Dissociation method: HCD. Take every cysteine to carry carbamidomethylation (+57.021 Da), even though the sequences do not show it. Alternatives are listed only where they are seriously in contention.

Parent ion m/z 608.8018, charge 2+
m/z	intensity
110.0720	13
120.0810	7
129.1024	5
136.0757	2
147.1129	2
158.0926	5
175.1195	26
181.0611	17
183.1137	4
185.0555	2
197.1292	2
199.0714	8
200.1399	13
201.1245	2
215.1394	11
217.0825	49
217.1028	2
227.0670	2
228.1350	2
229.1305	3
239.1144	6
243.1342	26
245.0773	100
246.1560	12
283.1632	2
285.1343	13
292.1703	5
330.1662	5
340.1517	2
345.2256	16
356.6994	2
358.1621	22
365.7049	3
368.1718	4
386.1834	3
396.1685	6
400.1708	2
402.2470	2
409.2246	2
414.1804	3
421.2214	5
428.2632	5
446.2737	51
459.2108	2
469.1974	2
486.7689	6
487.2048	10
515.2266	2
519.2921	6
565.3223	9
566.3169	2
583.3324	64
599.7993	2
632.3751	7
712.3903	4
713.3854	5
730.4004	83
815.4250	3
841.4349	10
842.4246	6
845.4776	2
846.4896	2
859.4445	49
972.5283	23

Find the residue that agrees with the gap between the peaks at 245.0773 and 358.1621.
The spacing of 113.0848 matches leucine or isoleucine (L/I), whose residue mass is 113.0841.

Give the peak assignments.
175.12 y(1) +R, 246.16 y(2) +A, 345.23 y(3) +V, 446.27 y(4) +T, 583.33 y(5) +H, 292.17 y(5)++, 730.40 y(6) +F, 365.70 y(6)++, 859.44 y(7) +E, 972.53 y(8) +L, 486.77 y(8)++, 245.08 b(2) +DE, 358.16 b(3) +L, 487.20 b(4) +E, 158.09 y(1)-NH3, 229.13 y(2)-NH3, 428.26 y(4)-H2O, 565.32 y(5)-H2O, 283.16 y(5)-H2O++, 712.39 y(6)-H2O, 356.70 y(6)-H2O++, 841.43 y(7)-H2O, 842.42 y(7)-NH3, 421.22 y(7)-H2O++, 227.07 b(2)-H2O, 340.15 b(3)-H2O, 469.20 b(4)-H2O, 217.08 a(2), 330.17 a(3), 459.21 a(4), 599.80 p-H2O++, 183.11 internal-TV-H2O, 201.12 internal-TV, 215.14 internal-EL-CO, 239.11 internal-HT, 243.13 internal-EL, 285.13 internal-FH, 368.17 internal-FHT-H2O, 386.18 internal-FHT, 396.17 internal-EFH-H2O, 414.18 internal-EFH, 515.23 internal-EFHT, 110.07 imm. H, 120.08 imm. F

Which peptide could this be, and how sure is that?
DELEFHTVAR, 99%